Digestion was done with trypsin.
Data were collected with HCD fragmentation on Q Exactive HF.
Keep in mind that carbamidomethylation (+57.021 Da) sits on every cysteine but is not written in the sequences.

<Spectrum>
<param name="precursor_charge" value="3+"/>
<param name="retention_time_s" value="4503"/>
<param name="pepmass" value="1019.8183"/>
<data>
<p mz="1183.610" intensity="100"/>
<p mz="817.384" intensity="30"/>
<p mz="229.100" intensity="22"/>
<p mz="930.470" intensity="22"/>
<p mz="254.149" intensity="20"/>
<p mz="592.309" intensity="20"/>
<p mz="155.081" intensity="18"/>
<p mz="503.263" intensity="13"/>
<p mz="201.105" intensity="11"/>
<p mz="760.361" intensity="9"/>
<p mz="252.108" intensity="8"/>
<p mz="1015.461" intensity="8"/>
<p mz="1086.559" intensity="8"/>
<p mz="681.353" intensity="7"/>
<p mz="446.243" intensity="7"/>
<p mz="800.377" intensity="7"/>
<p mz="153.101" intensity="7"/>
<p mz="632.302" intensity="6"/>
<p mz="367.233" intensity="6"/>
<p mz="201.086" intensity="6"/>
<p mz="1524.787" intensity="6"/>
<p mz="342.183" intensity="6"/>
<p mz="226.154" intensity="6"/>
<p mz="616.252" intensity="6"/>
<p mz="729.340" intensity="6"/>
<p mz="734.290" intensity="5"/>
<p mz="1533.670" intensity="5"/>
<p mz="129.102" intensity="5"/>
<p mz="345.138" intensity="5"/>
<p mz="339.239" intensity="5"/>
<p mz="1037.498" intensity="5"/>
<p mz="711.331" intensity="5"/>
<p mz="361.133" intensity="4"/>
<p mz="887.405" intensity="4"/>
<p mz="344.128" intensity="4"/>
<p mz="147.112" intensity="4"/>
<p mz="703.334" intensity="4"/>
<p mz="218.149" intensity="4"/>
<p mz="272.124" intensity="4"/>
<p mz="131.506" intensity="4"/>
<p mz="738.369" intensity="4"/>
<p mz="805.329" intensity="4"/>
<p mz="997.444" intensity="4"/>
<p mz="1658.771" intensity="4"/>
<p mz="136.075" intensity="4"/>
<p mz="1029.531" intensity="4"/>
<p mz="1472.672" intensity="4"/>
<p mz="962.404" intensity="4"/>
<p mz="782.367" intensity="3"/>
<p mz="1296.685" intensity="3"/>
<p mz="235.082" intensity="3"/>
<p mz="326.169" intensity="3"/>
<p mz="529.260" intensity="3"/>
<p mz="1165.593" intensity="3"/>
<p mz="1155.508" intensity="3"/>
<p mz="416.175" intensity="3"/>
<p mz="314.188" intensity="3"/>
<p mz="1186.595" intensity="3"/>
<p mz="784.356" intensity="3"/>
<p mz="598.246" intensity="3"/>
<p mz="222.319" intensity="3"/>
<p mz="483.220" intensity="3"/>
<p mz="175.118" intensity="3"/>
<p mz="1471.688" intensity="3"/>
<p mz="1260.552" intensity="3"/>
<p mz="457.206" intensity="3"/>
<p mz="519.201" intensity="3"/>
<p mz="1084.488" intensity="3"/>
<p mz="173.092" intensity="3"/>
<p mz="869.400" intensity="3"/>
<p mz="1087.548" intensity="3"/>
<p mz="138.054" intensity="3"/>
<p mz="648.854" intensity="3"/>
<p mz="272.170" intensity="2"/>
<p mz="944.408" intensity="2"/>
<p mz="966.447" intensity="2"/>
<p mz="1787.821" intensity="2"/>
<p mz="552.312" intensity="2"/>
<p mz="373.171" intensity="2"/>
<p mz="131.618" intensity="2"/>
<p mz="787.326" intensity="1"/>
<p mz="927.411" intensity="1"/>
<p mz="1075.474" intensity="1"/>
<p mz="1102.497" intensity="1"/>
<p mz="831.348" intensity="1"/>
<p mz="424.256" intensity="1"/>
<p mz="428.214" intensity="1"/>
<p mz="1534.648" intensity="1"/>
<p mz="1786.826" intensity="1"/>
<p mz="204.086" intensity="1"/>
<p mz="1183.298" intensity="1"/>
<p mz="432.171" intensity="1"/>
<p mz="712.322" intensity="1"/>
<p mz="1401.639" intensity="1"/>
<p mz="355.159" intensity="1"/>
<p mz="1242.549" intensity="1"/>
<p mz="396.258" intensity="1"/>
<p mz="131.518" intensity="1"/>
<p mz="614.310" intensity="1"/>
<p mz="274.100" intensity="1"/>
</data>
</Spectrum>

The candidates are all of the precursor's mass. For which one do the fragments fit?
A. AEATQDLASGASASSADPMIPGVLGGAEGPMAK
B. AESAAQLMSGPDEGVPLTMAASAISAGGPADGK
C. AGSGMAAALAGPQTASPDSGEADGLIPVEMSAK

Final answer: A, AEATQDLASGASASSADPMIPGVLGGAEGPMAK. Number of matched b and y ions: 27 for A, 2 for B and 2 for C.

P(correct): 99%
Peak labels:
147.112  y1 +K
218.149  y2 +A
446.243  y4 +PM
503.263  y5 +G
632.302  y6 +E
703.334  y7 +A
760.361  y8 +G
817.384  y9 +G
930.470  y10 +L
1029.531  y11 +V
1086.559  y12 +G
1183.610  y13 +P
592.309  y13^2+
1296.685  y14 +I
648.854  y14^2+
1524.787  y16 +PM
201.086  b2 +AE
272.124  b3 +A
373.171  b4 +T
616.252  b6 +QD
729.340  b7 +L
800.377  b8 +A
887.405  b9 +S
1015.461  b11 +GA
1102.497  b12 +S
1260.552  b14 +AS
1533.670  b17 +SAD
129.102  y1-H2O
1165.593  y13-H2O
355.159  b4-H2O
483.220  b5-H2O
598.246  b6-H2O
711.331  b7-H2O
712.322  b7-NH3
782.367  b8-H2O
869.400  b9-H2O
927.411  b10-NH3
997.444  b11-H2O
1084.488  b12-H2O
1155.508  b13-H2O
1242.549  b14-H2O
173.092  a2
155.081  int(PG)
201.105  int(PM-CO)
229.100  int(PM)
254.149  int(PGV)
274.100  int(SAD)
342.183  int(PMI)
344.128  int(DPM)
345.138  int(TQD)
361.133  int(SSAD)
367.233  int(IPGV)
416.175  int(ATQD)
424.256  int(PGVLG)
428.214  int(QDLA)